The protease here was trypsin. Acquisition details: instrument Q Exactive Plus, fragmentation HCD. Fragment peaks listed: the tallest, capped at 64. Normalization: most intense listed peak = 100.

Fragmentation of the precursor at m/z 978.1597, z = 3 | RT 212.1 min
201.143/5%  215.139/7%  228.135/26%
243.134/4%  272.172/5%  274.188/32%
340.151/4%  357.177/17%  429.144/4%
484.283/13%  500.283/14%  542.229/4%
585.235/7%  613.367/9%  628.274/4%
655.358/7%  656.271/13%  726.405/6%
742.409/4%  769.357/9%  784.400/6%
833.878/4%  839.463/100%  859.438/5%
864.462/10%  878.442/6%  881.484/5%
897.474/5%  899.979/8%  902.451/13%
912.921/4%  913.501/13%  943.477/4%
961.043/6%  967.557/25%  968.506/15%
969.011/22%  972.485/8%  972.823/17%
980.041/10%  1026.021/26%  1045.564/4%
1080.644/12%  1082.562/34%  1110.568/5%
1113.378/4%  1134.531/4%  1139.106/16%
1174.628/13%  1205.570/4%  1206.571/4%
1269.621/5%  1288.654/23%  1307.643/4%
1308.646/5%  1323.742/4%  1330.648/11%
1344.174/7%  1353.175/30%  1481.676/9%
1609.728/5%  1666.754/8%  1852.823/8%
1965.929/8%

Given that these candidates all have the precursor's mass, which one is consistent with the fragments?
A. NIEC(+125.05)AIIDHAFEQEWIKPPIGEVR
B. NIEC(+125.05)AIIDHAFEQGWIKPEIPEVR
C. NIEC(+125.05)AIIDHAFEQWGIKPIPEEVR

Option B: NIEC(+125.05)AIIDHAFEQGWIKPEIPEVR.

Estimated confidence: very strong, 99%
Identified fragments:
215.139: internal-IE-28
228.135: b2
243.134: internal-IE
274.188: y2
340.151: b3-17
357.177: b3
429.144: internal-EC(+125.05)A
484.283: y8^2+
500.283: y4
542.229: internal-IEC(+125.05)A
585.235: b4
613.367: y5
628.274: a5
656.271: b5
726.405: y12^2+
742.409: y6
769.357: b6
833.878: b14^2+
839.463: y7
859.438: y21^3+
864.462: y14^2+
899.979: y15^2+
902.451: y22^3+
967.557: y8
968.506: y16^2+
969.011: y16^2+ isotope
972.485: p-17^3+
972.823: p-17^3+ isotope
1026.021: y17^2+
1080.644: y9
1082.562: y18^2+
1134.531: b9
1139.106: y19^2+
1174.628: y20^2+
1205.570: b10
1206.571: b10 isotope
1288.654: y21^2+
1323.742: y11
1344.174: y22-18^2+
1353.175: y22^2+
1481.676: b12
1609.728: b13
1666.754: b14
1852.823: b15
1965.929: b16